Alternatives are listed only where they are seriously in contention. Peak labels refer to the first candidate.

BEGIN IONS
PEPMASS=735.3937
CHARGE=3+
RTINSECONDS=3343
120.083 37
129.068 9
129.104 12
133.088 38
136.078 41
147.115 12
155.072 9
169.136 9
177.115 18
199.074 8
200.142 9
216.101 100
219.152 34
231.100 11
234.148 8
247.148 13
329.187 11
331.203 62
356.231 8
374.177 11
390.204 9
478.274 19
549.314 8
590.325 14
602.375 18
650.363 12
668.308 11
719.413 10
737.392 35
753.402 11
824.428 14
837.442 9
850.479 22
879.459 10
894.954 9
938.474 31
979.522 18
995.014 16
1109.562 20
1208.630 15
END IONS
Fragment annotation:
| m/z | ion |
|---|---|
| 147.115 | y1 +K |
| 234.148 | y2 +S |
| 331.203 | y3 +P |
| 478.274 | y4 +F |
| 549.314 | y5 +A |
| 650.363 | y6 +T |
| 737.392 | y7 +S |
| 850.479 | y8 +L |
| 979.522 | y9 +E |
| 247.148 | b2 +FV |
| 602.375 | b5 +NKL |
| 129.104 | y1-H2O |
| 219.152 | a2 |
| 374.177 | internal-PFE |
| 120.083 | Imm-F |
| 136.078 | Imm-Y |
Sequences that fit:
1) FVNKLPFESYELSTAFPSK (confidence 0.99)
Modifications: none; Calculated monoisotopic mass: 2203.1201 Da; Share of listed intensity explained: 47%; Cleavages seen: 11 of 18; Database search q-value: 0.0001; Residues the ladder does not order: F1-V2, N3-L5, P6-Y10

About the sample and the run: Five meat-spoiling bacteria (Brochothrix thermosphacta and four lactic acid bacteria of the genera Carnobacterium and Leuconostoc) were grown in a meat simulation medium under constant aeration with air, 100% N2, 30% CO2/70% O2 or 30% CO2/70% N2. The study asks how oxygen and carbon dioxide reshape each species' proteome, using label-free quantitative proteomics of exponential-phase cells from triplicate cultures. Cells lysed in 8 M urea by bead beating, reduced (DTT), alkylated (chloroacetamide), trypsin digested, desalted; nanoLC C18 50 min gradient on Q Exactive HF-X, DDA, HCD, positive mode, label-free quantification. Experimental condition: material: bacterial cells; medium: meat simulation medium; time: exponential growth phase. The sample was digested using trypsin. How were the spectra acquired? On Q Exactive HF-X, using HCD.